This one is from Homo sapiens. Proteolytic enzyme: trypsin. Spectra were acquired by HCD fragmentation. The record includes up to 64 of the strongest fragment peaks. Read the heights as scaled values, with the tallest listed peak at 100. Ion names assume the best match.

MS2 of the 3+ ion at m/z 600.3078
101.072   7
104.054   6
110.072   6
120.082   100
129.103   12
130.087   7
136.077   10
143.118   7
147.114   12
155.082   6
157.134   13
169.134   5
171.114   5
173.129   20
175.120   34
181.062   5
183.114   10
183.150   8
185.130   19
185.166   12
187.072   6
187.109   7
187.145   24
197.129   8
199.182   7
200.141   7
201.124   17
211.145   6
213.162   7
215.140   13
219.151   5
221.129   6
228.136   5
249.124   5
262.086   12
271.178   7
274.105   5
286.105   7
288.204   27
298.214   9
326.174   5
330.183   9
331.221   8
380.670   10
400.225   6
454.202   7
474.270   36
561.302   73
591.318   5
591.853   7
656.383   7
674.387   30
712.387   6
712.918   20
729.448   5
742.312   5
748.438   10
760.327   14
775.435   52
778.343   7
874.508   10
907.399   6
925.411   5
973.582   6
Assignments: 104.054 immonium M, 120.082 immonium F, 173.129 internal VT-CO, 175.120 y1, 183.114 internal VT-H2O, 187.072 internal GE, 187.145 internal TL-CO, 197.129 internal TL-H2O, 201.124 internal VT, 215.140 internal TL, 221.129 internal TF-CO, 249.124 internal TF, 262.086 b2, 271.178 y2-NH3, 274.105 internal SGE, 288.204 y2, 400.225 y3-NH3, 474.270 y4, 561.302 y5, 674.387 y6, 760.327 b7-H2O, 775.435 y7, 778.343 b7, 874.508 y8, 907.399 b8-H2O, 925.411 b8
Candidates: {"NM[Oxidation]NSTLTFVTLSGELR": "99%"}
PTMs: oxidation on M2
Chemical formula: C76H127N21O27S
Error: +4.7 ppm
Matched intensity: 64%
Backbone bonds with an ion: 9 of 15
Taxon: Homo sapiens
Residues whose order the peaks leave open: N1-M2, N3-T7, G13-E14